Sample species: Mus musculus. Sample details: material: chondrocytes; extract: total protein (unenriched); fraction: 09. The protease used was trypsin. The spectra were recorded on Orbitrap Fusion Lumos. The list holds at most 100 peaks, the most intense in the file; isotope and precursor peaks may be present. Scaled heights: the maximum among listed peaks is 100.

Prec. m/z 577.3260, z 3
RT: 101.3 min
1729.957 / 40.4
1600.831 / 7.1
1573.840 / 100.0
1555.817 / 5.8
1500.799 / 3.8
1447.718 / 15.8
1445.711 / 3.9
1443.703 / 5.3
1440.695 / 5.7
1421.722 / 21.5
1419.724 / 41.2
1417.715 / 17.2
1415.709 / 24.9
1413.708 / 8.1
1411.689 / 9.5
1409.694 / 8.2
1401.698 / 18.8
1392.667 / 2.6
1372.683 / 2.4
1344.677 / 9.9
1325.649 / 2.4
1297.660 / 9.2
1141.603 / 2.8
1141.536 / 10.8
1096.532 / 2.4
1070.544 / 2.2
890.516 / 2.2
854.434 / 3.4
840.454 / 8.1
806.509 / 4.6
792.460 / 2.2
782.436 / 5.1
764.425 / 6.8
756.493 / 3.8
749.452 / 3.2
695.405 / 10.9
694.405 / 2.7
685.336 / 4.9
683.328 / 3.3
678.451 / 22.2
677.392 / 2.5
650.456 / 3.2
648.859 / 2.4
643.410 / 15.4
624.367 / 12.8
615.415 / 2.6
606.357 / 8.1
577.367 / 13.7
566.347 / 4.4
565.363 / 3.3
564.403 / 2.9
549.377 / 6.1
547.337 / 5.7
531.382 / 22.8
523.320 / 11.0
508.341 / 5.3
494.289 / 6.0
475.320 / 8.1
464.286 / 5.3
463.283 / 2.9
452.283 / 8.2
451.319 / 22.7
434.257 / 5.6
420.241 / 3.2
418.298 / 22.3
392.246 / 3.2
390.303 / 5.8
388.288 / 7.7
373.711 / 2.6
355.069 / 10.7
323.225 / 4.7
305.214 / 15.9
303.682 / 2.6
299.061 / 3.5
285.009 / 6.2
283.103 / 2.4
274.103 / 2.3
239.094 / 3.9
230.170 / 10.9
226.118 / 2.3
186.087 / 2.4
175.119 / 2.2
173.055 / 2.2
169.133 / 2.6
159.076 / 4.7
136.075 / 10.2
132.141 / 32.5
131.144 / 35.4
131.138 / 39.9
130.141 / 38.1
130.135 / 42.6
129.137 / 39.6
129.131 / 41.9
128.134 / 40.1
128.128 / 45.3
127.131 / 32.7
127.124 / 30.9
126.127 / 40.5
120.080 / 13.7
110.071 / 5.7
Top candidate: (+304.21)-ELLTEFGYK(+304.21) with a sodium ion in place of a proton (+21.982 Da); the site is not settled
Certainty: 40%
Ions assigned:
- tag reporter, 128.13
- tag reporter, 130.14
- tag reporter, 129.13
- tag reporter, 126.13
- precursor, 1729.96
- tag reporter, 128.13
- tag reporter, 131.14
- tag reporter, 129.14
- tag reporter, 130.14
- tag reporter, 131.14
- tag reporter, 127.13
- tag reporter, 132.14
- tag reporter, 127.12
- y_1, 451.32
- intact tag, 305.21
- imm. F, 120.08
- imm. Y, 136.08
- b_2, 547.34
- b_1, 434.26
- y_8^2, 648.86
- y_6, 1070.54